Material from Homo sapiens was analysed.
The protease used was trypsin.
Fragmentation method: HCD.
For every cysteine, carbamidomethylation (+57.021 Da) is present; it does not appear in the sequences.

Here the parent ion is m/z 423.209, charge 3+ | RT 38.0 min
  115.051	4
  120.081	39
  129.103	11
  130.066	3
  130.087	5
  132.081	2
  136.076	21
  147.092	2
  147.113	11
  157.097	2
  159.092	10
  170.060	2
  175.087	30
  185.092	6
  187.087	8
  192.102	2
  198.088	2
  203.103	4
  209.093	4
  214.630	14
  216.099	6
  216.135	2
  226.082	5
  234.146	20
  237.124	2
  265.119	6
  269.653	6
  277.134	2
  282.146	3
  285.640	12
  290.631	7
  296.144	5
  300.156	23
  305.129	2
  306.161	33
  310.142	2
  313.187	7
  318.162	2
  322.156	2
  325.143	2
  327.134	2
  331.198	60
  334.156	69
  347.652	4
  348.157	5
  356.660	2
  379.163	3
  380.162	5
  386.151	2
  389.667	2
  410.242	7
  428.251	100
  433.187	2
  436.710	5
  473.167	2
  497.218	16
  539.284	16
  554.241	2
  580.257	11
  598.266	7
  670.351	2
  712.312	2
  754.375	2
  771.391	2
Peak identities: 147.11 = y1+ +K | 234.15 = y2+ +S | 331.20 = y3+ +P | 428.25 = y4+ +P | 214.63 = y4++ | 670.35 = y6+ +NQ | 334.16 = b2+ +FW | 497.22 = b3+ +Y | 598.27 = b4+ +T | 712.31 = b5+ +N | 129.10 = y1-H2O+ | 130.09 = y1-NH3+ | 216.14 = y2-H2O+ | 313.19 = y3-H2O+ | 157.10 = y3-H2O++ | 410.24 = y4-H2O+ | 539.28 = y5-NH3+ | 269.65 = y5-H2O++ | 754.38 = y7-NH3+ | 580.26 = b4-H2O+ | 306.16 = a2+ | 185.09 = PS internal | 198.09 = TN-H2O internal | 216.10 = TN internal | 237.12 = YT-CO internal | 265.12 = YT internal | 282.15 = PPS internal | 379.16 = YTN internal | 120.08 = immonium F | 136.08 = immonium Y | 159.09 = immonium W
Proposed sequence: FWYTNQPPSK, firm
Modifications: none
Elemental formula: C61H82N14O16
Monoisotopic mass: 1266.6033 Da
Bond coverage: 8 of 9
From protein: Transmembrane protein 182 (TMEM182, Q6ZP80)
Protein positions: 75-84
Species: Homo sapiens
Precursor neutral mass: 1266.605 Da
Order taken from the database: F1-W2